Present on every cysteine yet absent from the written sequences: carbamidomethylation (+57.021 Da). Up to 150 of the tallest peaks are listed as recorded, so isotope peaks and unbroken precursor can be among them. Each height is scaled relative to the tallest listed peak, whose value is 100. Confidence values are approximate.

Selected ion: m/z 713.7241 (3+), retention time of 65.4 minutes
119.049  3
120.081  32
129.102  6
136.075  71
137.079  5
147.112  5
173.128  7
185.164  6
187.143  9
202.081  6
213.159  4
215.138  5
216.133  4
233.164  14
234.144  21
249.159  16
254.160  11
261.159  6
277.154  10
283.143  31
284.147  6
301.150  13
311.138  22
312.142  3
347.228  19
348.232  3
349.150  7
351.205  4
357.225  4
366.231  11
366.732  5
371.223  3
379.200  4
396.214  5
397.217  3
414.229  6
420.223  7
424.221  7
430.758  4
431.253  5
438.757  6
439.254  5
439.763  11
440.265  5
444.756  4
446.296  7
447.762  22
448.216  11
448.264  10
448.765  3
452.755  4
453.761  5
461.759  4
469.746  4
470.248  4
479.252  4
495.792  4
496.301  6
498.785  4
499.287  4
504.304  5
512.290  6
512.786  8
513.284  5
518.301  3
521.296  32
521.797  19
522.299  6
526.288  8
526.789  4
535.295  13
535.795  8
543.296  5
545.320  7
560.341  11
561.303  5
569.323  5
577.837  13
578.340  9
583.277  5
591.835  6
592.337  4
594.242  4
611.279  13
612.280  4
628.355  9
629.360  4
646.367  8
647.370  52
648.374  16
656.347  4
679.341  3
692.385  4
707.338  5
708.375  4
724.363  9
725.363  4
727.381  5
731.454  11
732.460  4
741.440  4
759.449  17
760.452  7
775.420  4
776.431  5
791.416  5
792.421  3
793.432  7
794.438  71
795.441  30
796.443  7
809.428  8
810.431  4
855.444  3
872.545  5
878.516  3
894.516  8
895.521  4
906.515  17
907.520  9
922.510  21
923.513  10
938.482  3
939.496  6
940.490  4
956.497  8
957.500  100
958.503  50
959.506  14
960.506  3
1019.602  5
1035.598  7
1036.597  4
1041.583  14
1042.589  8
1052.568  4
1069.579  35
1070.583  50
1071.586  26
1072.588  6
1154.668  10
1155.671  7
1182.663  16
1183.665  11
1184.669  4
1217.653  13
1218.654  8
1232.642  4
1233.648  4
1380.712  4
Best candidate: RPKYTIYFIYFSNVISK
Probability correct: 99%
Chemical formula: C105H155N23O25
Precursor mass error: -2.8 ppm
Matched intensity: 70%
From protein: Vacuolar protein sorting-associated protein 45 (VPS45, Q9NRW7)
Protein's organism: Homo sapiens
Fragment matches: 120.08 [immonium F]; 129.10 [y1-H2O]; 136.08 [immonium Y]; 137.08 [immonium Y isotope]; 147.11 [y1]; 185.16 [internal-VI-CO]; 202.08 [internal-SN]; 213.16 [internal-VI]; 215.14 [y4-NH3^2+]; 216.13 [y2-H2O]; 233.16 [internal-FI-CO]; 234.14 [y2]; 249.16 [internal-IY-CO]; 254.16 [b2]; 261.16 [internal-FI]; 277.15 [internal-IY]; 283.14 [internal-YF-CO]; 284.15 [internal-YF-CO isotope]; 301.15 [internal-SNV]; 311.14 [internal-YF]; 312.14 [internal-YF isotope]; 347.23 [y3]; 348.23 [y3 isotope]; 349.15 [internal-FSN]; 371.22 [b6-H2O^2+]; 424.22 [internal-IYF]; 446.30 [y4]; 448.22 [internal-FSNV]; 452.76 [b7-H2O^2+]; 461.76 [b7^2+]; 479.25 [y8^2+]; 526.29 [b8-H2O^2+]; 526.79 [b8-H2O^2+ isotope]; 535.30 [b8^2+]; 535.80 [b8^2+ isotope]; 545.32 [b4]; 560.34 [y5]; 591.84 [b9^2+]; 592.34 [b9^2+ isotope]; 628.36 [b5-H2O]; 629.36 [b5-H2O isotope]; 646.37 [b5]; 647.37 [y6]; 648.37 [y6 isotope]; 731.45 [a6]; 732.46 [a6 isotope]; 741.44 [b6-H2O]; 759.45 [b6]; 760.45 [b6 isotope]; 776.43 [y7-H2O]; 794.44 [y7]; 795.44 [y7 isotope]; 796.44 [y7 2nd isotope]; 894.52 [a7]; 895.52 [a7 isotope]; 922.51 [b7]; 923.51 [b7 isotope]; 939.50 [y8-H2O]; 957.50 [y8]; 958.50 [y8 isotope]; 959.51 [y8 2nd isotope]; 960.51 [y8 3rd isotope]; 1041.58 [a8]; 1042.59 [a8 isotope]; 1069.58 [b8]; 1070.58 [y9]; 1071.59 [y9 isotope]; 1072.59 [y9 2nd isotope]; 1154.67 [a9]; 1155.67 [a9 isotope]; 1182.66 [b9]; 1183.67 [b9 isotope]; 1184.67 [b9 2nd isotope]; 1217.65 [y10]; 1218.65 [y10 isotope]; 1380.71 [y11]

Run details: Species sampled: Homo sapiens. Protease: trypsin. For these spectra the fragmentation method was HCD.